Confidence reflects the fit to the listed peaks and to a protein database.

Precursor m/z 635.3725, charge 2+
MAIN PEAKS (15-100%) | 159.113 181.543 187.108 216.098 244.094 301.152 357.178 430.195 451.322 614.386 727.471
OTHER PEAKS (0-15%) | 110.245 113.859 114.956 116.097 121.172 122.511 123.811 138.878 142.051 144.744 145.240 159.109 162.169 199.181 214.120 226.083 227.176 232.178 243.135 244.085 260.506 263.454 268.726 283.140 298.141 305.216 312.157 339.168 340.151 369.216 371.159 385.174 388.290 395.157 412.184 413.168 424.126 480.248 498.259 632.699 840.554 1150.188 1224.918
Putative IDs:
1. SVNELIYK(tmtpro) 99%
Mods: a TMTpro tag on K8; Calculated monoisotopic mass: 1268.7301 Da; Error: +0.3 ppm; Bonds covered: 6 of 7; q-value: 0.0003; Protein: Large ribosomal subunit protein uL30 (Rpl7, P14148); Residues: 171-178; Stretches of unproven order: S1-V2
Marked peaks:
- 451.322: y1
- 614.386: y2
- 727.471: y3
- 840.554: y4
- 187.108: b2
- 301.152: b3
- 430.195: b4
- 283.140: b3-18
- 412.184: b4-18
- 413.168: b4-17
- 159.113: a2
- 199.181: internal-LI-28
- 214.120: internal-VN
- 216.098: internal-NE-28
- 226.083: internal-NE-18
- 227.176: internal-LI
- 243.135: internal-EL
- 244.094: internal-NE
- 339.168: internal-NEL-18
- 357.178: internal-NEL
- 305.216: intact tag

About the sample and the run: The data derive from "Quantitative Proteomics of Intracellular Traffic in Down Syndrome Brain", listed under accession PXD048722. The sample was sourced from Mus musculus. Experimental condition: strain: Ts65Dn x B6C3F1 offspring; material: cerebral cortex synaptic fraction; extract: Triton-insoluble synaptic fraction. Proteolysis was carried out with trypsin. The mass spectrometer was Orbitrap Fusion.